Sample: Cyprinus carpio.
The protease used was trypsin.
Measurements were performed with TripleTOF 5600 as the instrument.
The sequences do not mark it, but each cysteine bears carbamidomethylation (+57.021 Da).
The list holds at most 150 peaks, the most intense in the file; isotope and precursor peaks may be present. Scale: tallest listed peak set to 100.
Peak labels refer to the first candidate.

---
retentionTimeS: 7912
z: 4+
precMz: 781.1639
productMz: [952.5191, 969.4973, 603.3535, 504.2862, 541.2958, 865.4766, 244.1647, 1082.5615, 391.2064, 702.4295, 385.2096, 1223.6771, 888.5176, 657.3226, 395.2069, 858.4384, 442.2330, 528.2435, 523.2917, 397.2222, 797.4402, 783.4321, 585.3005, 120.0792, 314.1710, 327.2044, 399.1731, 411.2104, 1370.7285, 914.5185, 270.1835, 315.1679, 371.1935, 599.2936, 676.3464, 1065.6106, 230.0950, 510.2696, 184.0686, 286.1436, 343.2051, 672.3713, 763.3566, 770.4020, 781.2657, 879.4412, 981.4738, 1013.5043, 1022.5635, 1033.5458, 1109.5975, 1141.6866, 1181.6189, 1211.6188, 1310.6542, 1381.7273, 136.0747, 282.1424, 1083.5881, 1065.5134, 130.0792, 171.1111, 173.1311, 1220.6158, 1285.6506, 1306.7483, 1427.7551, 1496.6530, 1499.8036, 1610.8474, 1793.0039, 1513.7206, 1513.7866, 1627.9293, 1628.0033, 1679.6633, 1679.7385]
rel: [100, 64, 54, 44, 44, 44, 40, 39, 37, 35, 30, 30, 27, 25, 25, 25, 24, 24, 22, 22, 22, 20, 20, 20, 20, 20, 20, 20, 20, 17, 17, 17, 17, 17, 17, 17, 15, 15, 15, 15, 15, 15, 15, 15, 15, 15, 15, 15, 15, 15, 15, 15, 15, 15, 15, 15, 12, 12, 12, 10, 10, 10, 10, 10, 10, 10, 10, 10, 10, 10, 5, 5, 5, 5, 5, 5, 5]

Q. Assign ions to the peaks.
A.
- 120.0792: imm(F)
- 136.0747: imm(Y)
- 171.1111: b2
- 244.1647: y2
- 270.1835: b3
- 314.1710: internal-LEA
- 327.2044: y3-CH4SO
- 343.2051: y6-NH3^2
- 371.1935: internal-LQE
- 385.2096: b4
- 391.2064: y3
- 442.2330: b5
- 504.2862: y4
- 523.2917: b6-H2O
- 541.2958: b6
- 603.3535: y5
- 702.4295: y6
- 783.4321: b8
- 865.4766: y7
- 888.5176: y8-CH4SO
- 952.5191: y8
- 969.4973: b10
- 1065.6106: y9
- 1082.5615: b11
- 1181.6189: b12
- 1223.6771: y11
- 1306.7483: y12-CH4SO
- 1370.7285: y12
- 1381.7273: b14
- 1499.8036: y13
- 1610.8474: y14-NH3

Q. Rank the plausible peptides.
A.
- GLVDGVLEADIVEALQEFGTISYVVLM[+15.9949]PK	99%

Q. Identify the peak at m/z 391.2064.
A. Ion y3 is the peak at m/z 391.2064: the last 3 residues (MPK), charge 1+.

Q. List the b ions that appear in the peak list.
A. b2, b3, b4, b5, b6, b8, b10, b11, b12 and b14.

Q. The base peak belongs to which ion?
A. The signal at m/z 952.5191 is annotated y8: the last 8 residues (SYVVLMPK), charge 1+.

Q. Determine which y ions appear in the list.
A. y2, y3, y4, y5, y6, y7, y8, y9, y11, y12 and y13.